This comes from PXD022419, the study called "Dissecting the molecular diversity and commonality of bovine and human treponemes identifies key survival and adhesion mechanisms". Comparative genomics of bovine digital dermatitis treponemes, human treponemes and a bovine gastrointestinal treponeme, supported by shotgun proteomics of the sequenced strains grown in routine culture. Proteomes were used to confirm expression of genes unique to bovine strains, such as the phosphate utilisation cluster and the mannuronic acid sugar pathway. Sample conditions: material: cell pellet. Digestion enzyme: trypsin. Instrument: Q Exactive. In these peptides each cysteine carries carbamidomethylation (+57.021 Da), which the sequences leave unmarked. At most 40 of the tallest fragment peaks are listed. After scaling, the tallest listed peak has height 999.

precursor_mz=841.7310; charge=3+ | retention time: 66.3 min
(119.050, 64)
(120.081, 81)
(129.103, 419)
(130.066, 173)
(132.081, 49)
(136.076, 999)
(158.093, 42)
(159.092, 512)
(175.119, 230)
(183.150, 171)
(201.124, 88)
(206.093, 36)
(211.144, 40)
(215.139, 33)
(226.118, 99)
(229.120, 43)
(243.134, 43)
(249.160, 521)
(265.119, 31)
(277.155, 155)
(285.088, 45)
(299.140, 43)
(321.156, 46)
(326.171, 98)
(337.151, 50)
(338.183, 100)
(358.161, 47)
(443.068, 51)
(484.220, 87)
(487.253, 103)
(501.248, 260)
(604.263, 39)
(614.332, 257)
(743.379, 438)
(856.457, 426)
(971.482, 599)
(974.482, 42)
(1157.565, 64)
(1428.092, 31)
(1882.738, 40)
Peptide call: LYEDKPIDYDNWDIEIYYR
Posterior probability: 0.99
PTMs: none
Calculated monoisotopic mass: 2522.1642 Da
Precursor mass error: +2.8 ppm
Matched intensity: 80%
Bonds covered: 10 of 18
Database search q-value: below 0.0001
Precursor neutral mass: 2522.171 Da
Order not fixed by the main ion series: L1-Y2, E3-D8, Y9-N11
Peak identities: y1 (175.119); y2 (338.183); y3 (501.248); y4 (614.332); y5 (743.379); y6 (856.457); y7 (971.482); y8 (1157.565); b2 (277.155); b8 (974.482); y1-NH3 (158.093); y2-NH3 (321.156); y3-NH3 (484.220); a2 (249.160); int PI-CO (183.150); int ID-CO (201.124); int PI (211.144); int IE-CO (215.139); int ID (229.120); int IE (243.134); int PID (326.171); int DIE (358.161); int PIDYD (604.263); imm(Y) (136.076); imm(W) (159.092)